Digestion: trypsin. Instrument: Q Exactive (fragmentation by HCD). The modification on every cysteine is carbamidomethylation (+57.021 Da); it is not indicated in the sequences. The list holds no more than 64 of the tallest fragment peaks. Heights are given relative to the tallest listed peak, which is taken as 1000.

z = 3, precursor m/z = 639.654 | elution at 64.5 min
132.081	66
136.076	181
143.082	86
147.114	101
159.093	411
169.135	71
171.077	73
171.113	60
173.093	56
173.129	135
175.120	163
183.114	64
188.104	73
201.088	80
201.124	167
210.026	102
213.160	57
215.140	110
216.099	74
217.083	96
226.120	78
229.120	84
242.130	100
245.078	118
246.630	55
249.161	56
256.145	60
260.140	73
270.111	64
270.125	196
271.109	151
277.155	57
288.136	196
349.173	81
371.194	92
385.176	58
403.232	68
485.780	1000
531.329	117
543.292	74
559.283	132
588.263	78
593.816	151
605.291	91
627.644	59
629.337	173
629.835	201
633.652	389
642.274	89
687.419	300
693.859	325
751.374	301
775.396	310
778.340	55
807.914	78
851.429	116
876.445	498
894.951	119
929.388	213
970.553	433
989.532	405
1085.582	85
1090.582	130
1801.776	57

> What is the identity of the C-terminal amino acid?
Arginine (R)

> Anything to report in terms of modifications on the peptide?
Modifications to report: none.

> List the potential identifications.
1. QSSLDEATDPWGVKVER	very strong, 99%

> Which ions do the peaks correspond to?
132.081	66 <?>
136.076	181 <?>
143.082	86 <?>
147.114	101 <?>
159.093	411 <immonium W>
169.135	71 <?>
171.077	73 <?>
171.113	60 <?>
173.093	56 <AT internal>
173.129	135 <SL-28 internal>
175.120	163 <y1>
183.114	64 <SL-18 internal>
188.104	73 <a2>
201.088	80 <EA internal>
201.124	167 <SL internal>
210.026	102 <?>
213.160	57 <?>
215.140	110 <?>
216.099	74 <b2>
217.083	96 <TD internal>
226.120	78 <?>
229.120	84 <LD internal>
242.130	100 <?>
245.078	118 <DE internal>
246.630	55 <?>
249.161	56 <?>
256.145	60 <?>
260.140	73 <?>
270.111	64 <?>
270.125	196 <?>
271.109	151 <?>
277.155	57 <?>
288.136	196 <?>
349.173	81 <?>
371.194	92 <?>
385.176	58 <ATDP internal>
403.232	68 <y3>
485.780	1000 <y8^2+>
531.329	117 <y4>
543.292	74 <y9^2+>
559.283	132 <?>
588.263	78 <?>
593.816	151 <y10^2+>
605.291	91 <?>
627.644	59 <?>
629.337	173 <y11^2+>
629.835	201 <y11^2+ iso1>
633.652	389 <prec-18^3+>
642.274	89 <b6-18>
687.419	300 <y6>
693.859	325 <y12^2+>
751.374	301 <y13^2+>
775.396	310 <?>
778.340	55 <?>
807.914	78 <y14^2+>
851.429	116 <y15^2+>
876.445	498 <?>
894.951	119 <y16^2+>
929.388	213 <b9-18>
970.553	433 <y8>
989.532	405 <?>
1085.582	85 <y9>
1090.582	130 <?>
1801.776	57 <?>

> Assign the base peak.
The signal at m/z 485.780 corresponds to y8^2+, namely the last 8 residues (PWGVKVER), charge 2+.

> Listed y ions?
y1, y3, y4, y6, y8, y9, y10, y11, y12, y13, y14, y15 and y16.

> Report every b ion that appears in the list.
b2.

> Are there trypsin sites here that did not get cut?
The chain stayed uncut after K14, which makes 1.